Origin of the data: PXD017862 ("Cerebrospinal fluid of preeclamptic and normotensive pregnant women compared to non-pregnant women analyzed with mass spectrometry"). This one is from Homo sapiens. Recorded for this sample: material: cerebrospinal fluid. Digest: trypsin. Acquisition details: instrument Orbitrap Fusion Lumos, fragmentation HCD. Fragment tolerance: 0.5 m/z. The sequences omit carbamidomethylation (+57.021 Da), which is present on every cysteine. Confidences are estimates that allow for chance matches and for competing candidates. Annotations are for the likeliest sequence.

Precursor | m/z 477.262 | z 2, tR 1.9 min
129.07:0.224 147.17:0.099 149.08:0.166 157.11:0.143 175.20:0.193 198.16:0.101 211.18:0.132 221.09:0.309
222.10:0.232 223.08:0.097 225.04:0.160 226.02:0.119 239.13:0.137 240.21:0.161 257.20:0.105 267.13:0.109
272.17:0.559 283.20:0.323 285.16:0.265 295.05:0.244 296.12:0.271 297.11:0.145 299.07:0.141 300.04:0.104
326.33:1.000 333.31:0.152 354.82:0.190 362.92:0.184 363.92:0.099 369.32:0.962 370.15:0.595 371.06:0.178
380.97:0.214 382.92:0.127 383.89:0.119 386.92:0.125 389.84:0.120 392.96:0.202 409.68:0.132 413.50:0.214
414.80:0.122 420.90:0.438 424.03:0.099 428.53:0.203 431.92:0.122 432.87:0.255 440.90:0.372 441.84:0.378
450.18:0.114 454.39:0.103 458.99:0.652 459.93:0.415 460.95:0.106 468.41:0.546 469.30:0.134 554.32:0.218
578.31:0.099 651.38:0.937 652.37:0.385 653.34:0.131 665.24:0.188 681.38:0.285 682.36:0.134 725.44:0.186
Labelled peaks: b2 = 129.07, y1-H2O = 157.11, y1 = 175.20, b3-H2O = 198.16, y2 = 272.17, b4-H2O = 285.16, y6^2 = 326.33, y3 = 369.32, y9^2 = 441.84, parent-H2O^2 = 468.41, y5 = 554.32, y6 = 651.38, y6 13C = 652.37
Candidates: {"AGSSPGKPPR": "99%"}
Molecular formula: C40H68N14O13; Calculated mass: 952.5090 Da; Cleavages seen: 7 of 9; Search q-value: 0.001; Protein: Cystatin-C (CST3, P01034); Position in protein: 25-34; Species: Homo sapiens; Observed mass: 952.509 Da